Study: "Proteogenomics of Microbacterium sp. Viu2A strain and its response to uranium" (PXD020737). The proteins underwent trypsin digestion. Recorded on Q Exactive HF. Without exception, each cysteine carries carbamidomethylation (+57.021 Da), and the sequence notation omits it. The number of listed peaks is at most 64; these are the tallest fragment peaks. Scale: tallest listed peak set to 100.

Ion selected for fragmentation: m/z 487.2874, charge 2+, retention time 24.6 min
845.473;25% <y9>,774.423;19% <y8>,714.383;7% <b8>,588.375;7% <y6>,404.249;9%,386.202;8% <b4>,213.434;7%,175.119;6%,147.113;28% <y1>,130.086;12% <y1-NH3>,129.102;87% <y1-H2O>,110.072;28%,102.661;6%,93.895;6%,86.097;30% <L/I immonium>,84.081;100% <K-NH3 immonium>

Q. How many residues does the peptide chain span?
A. 10 amino acid residues.

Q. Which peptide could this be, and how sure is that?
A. KAAN(deam)GGLTIK (secure, 98%)

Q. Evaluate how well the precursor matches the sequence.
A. The computed m/z is 487.2875; the error is therefore -0.2 ppm.